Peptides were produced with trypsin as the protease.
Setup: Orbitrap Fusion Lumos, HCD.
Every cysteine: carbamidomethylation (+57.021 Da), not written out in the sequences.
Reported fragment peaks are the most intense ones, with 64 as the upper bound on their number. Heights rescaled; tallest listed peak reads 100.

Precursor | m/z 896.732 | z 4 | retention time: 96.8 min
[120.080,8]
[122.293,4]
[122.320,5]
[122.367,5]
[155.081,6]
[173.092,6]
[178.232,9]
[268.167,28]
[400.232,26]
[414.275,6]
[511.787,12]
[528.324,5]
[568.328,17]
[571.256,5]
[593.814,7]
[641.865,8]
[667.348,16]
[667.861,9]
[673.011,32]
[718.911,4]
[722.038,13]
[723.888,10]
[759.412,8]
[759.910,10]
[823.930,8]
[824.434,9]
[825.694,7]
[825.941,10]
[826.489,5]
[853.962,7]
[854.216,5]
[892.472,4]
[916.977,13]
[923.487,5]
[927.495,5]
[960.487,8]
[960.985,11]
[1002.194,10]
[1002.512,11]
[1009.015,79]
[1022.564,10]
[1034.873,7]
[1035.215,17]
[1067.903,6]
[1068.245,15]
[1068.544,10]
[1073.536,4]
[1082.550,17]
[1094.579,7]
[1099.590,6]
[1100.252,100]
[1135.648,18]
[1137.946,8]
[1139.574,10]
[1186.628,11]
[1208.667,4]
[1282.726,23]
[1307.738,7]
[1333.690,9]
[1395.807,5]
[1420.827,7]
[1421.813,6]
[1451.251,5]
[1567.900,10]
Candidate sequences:
* ATLPVVNLRDEVLFPSWEALFSGSEGQLKPGAR [99%]
Modifications: none
Theoretical neutral mass: 3582.8835 Da
Bond coverage: 20 of 32
Precursor neutral mass: 3582.899 Da
Residues whose order the peaks leave open: A1-T2, V6-E11, G23-E25, G26-L28, G31-R33
Ions assigned:
[120.080,8] "imm F"
[122.293,4] "?"
[122.320,5] "?"
[122.367,5] "?"
[155.081,6] "b2-H2O+"
[173.092,6] "b2+"
[178.232,9] "?"
[268.167,28] "b3-H2O+"
[400.232,26] "y4+"
[414.275,6] "?"
[511.787,12] "?"
[528.324,5] "y5+"
[568.328,17] "?"
[571.256,5] "int. PSWEA"
[593.814,7] "y12++"
[641.865,8] "?"
[667.348,16] "y13++"
[667.861,9] "?"
[673.011,32] "y19+++"
[718.911,4] "?"
[722.038,13] "y20+++"
[723.888,10] "y14++"
[759.412,8] "y15++"
[759.910,10] "y15++ M+1"
[823.930,8] "y16++"
[824.434,9] "y16++ M+1"
[825.694,7] "?"
[825.941,10] "?"
[826.489,5] "y8+"
[853.962,7] "?"
[854.216,5] "?"
[892.472,4] "p-NH3++++"
[916.977,13] "y17++"
[923.487,5] "?"
[927.495,5] "?"
[960.487,8] "y18++"
[960.985,11] "y18++ M+1"
[1002.194,10] "?"
[1002.512,11] "?"
[1009.015,79] "y19++"
[1022.564,10] "?"
[1034.873,7] "y28+++"
[1035.215,17] "y28+++ M+1"
[1067.903,6] "y29+++"
[1068.245,15] "y29+++ M+1"
[1068.544,10] "?"
[1073.536,4] "y20-H2O++"
[1082.550,17] "y20++"
[1094.579,7] "b30+++"
[1099.590,6] "y11+"
[1100.252,100] "y30+++"
[1135.648,18] "?"
[1137.946,8] "y31+++"
[1139.574,10] "?"
[1186.628,11] "y12+"
[1208.667,4] "b11+"
[1282.726,23] "?"
[1307.738,7] "b12+"
[1333.690,9] "y13+"
[1395.807,5] "?"
[1420.827,7] "b13+"
[1421.813,6] "?"
[1451.251,5] "?"
[1567.900,10] "b14+"